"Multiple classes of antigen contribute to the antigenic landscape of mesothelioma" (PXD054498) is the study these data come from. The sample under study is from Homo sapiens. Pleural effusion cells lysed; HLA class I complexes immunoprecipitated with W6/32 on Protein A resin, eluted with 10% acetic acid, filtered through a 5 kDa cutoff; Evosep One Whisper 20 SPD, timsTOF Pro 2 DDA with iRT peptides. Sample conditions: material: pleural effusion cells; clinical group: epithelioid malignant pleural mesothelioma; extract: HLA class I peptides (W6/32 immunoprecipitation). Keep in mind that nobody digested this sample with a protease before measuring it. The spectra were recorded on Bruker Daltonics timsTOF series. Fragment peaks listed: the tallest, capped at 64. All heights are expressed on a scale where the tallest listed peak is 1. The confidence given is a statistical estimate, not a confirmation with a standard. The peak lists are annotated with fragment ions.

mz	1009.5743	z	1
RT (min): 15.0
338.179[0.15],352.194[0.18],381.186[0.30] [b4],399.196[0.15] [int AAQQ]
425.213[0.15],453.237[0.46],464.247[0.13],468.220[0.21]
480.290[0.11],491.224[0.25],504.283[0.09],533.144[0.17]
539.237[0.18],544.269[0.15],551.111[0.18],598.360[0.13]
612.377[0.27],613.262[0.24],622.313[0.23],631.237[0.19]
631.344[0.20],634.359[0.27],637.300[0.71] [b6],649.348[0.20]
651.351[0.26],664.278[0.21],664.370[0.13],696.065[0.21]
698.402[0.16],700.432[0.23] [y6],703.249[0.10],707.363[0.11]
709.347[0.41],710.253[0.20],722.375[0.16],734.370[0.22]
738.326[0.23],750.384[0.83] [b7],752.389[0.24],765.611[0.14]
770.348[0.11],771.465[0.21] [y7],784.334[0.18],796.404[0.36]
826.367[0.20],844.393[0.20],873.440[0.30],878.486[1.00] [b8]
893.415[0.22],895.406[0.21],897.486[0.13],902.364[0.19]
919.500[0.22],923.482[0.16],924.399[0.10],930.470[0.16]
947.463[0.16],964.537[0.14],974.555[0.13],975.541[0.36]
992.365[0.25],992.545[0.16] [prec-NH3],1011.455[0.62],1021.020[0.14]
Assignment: THAAQQLKL
Confidence: 99%
Formula: C44H76N14O13 | Theoretical neutral mass: 1008.5716 Da | Explained intensity: 24% | Cleavages seen: 6 of 8 | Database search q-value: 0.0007 | Source protein: Integrator complex subunit 14 (INTS14, Q96SY0) | Location: 480-488 | Taxon: Homo sapiens